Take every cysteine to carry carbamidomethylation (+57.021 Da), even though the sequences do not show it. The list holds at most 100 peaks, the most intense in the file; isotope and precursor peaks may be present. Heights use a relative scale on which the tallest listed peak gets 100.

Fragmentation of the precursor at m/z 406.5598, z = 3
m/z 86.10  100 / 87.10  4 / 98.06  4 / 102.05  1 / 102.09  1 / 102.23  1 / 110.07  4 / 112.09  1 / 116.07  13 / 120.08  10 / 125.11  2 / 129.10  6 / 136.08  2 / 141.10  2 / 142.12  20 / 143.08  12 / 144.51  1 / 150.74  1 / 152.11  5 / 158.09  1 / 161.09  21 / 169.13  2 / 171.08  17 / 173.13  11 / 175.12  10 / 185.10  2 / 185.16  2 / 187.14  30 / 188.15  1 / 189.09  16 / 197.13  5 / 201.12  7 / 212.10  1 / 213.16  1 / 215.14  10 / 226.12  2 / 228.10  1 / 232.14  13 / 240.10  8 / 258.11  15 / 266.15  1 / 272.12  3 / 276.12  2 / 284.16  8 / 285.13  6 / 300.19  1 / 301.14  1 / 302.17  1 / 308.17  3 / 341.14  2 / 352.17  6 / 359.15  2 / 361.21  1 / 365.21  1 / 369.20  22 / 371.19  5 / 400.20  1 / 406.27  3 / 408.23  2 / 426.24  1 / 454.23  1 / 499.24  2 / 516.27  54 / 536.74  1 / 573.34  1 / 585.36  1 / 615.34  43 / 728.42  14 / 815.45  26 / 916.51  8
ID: ITSTSLVFHGR [99%]
Modified residues: none | Molecular formula: C54H88N16O16 | Calculated mass: 1216.6564 Da | Bond coverage: 9 of 10 | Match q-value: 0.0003 | Protein match: ABC transporter domain-containing protein (BJF96_g9222, A0A2J8DG84) | Residues: 102-112 | Protein's organism: Verticillium dahliae | Order taken from the database: I1-T2
Peak identities: immonium L/I 86.10, immonium L/I isotope 87.10, immonium H 110.07, immonium R-NH3 112.09, immonium F 120.08, y(1)-NH3 158.09, internal-TS-CO 161.09, internal-TS-H2O 171.08, internal-SL-CO 173.13, y(1) 175.12, y(3)^2+ 185.10, internal-LV-CO 185.16, a(2) 187.14, a(2) isotope 188.15, internal-TS 189.09, b(2)-H2O 197.13, internal-SL 201.12, internal-LV 213.16, b(2) 215.14, y(2) 232.14, internal-STS-H2O 258.11, internal-STS 276.12, b(3)-H2O 284.16, internal-FH 285.13, internal-SLV 300.19, b(3) 302.17, y(5)^2+ 308.17, y(3)-NH3 352.17, y(3) 369.20, y(7)^2+ 408.23, y(4)-NH3 499.24, y(4) 516.27, y(5) 615.34, y(6) 728.42, y(7) 815.45, y(8) 916.51

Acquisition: Species sampled: Verticillium dahliae JR2. Mycelium grown 5 days in potato dextrose medium; protein extraction, GFP-Trap agarose pull-down, chloroform-methanol extraction, trypsin digest with RapiGest, StageTip cleanup; nanoLC-MS/MS on Q Exactive HF (HCD), MaxQuant/Perseus label-free analysis. The sample: strain: JR2; material: mycelium; medium: potato dextrose medium; time: 5 days growth; extract: GFP-Trap pull-down eluate. The peptides come from proteins digested with trypsin. Mass spectrometer: Q Exactive HF. The software merged each recognised isotope cluster into one peak at charge 1.